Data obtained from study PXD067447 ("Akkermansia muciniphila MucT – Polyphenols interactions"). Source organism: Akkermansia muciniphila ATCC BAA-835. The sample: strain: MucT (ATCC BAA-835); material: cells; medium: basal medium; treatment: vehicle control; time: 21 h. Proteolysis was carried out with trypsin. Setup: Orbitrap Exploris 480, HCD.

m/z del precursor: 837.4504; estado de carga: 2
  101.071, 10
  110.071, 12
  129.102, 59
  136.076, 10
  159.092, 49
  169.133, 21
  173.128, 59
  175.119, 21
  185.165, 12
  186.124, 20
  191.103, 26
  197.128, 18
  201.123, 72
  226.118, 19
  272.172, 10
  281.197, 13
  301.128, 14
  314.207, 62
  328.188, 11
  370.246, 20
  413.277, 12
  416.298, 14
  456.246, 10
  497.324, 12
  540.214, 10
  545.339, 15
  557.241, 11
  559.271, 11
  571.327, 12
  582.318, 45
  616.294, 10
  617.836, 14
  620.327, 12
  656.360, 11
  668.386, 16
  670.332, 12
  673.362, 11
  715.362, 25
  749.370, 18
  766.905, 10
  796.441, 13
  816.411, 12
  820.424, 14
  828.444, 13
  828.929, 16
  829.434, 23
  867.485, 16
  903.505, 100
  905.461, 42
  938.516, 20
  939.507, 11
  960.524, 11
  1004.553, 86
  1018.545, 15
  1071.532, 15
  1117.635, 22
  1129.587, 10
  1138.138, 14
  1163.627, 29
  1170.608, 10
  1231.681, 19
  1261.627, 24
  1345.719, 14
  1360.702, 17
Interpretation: AAWNNITPQFDKLR
Chance of being right: 0.90
Modifications: none
Formula: C76H116N22O21
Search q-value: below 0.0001
Protein's organism: Akkermansia muciniphila
Observed mass: 1672.886 Da
Peak annotations:
  101.071, 10 = immonium Q
  110.071, 12 = ?
  129.102, 59 = ?
  136.076, 10 = ?
  159.092, 49 = immonium W
  169.133, 21 = ?
  173.128, 59 = ?
  175.119, 21 = y1
  185.165, 12 = ?
  186.124, 20 = ?
  191.103, 26 = ?
  197.128, 18 = ?
  201.123, 72 = ?
  226.118, 19 = ?
  272.172, 10 = ?
  281.197, 13 = ?
  301.128, 14 = ?
  314.207, 62 = ?
  328.188, 11 = ?
  370.246, 20 = ?
  413.277, 12 = ?
  416.298, 14 = y3
  456.246, 10 = ?
  497.324, 12 = ?
  540.214, 10 = ?
  545.339, 15 = ?
  557.241, 11 = b5
  559.271, 11 = ?
  571.327, 12 = ?
  582.318, 45 = ?
  616.294, 10 = ?
  617.836, 14 = ?
  620.327, 12 = ?
  656.360, 11 = ?
  668.386, 16 = ?
  670.332, 12 = b6
  673.362, 11 = y11++
  715.362, 25 = ?
  749.370, 18 = ?
  766.905, 10 = ?
  796.441, 13 = ?
  816.411, 12 = ?
  820.424, 14 = ?
  828.444, 13 = prec-H2O++
  828.929, 16 = prec-NH3++
  829.434, 23 = prec-NH3++ isotope
  867.485, 16 = ?
  903.505, 100 = y7
  905.461, 42 = ?
  938.516, 20 = ?
  939.507, 11 = ?
  960.524, 11 = ?
  1004.553, 86 = y8
  1018.545, 15 = ?
  1071.532, 15 = ?
  1117.635, 22 = y9
  1129.587, 10 = ?
  1138.138, 14 = ?
  1163.627, 29 = ?
  1170.608, 10 = ?
  1231.681, 19 = y10
  1261.627, 24 = ?
  1345.719, 14 = y11
  1360.702, 17 = ?